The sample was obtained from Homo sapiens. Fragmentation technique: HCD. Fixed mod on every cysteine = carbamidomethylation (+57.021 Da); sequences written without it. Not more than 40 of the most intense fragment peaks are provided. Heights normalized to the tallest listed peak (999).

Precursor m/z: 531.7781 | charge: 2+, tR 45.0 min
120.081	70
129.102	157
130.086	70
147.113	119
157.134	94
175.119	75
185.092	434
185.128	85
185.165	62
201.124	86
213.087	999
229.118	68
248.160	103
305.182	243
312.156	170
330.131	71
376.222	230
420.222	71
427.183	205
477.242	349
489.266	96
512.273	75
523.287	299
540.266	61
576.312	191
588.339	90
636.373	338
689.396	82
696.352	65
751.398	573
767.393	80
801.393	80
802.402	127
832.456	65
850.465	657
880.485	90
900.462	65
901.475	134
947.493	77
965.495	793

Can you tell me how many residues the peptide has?
Length: 10 residues.

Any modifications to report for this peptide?
No, there is none to report.

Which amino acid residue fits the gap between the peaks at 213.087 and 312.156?
The gap is 99.069, which matches valine (V), residue mass 99.068.

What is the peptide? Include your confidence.
PDVDLFAGTK - 99%

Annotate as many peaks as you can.
120.081 = imm(F), 129.102 = y_1-H2O, 130.086 = y_1-NH3, 147.113 = y_1, 185.092 = a_2, 201.124 = internal DL-CO, 213.087 = b_2, 229.118 = internal DL, 248.160 = y_2, 305.182 = y_3, 312.156 = b_3, 330.131 = internal DVD, 376.222 = y_4, 427.183 = b_4, 512.273 = a_5, 523.287 = y_5, 540.266 = b_5, 636.373 = y_6, 751.398 = y_7, 832.456 = y_8-H2O, 850.465 = y_8, 947.493 = y_9-H2O, 965.495 = y_9

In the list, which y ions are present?
y1, y2, y3, y4, y5, y6, y7, y8 and y9.

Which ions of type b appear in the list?
b2, b3, b4 and b5.

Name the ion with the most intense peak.
m/z 213.087, ion b_2, the first 2 residues (PD), charge 1+.

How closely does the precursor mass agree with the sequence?
With a calculated m/z of 531.7769, the error comes to +2.2 ppm.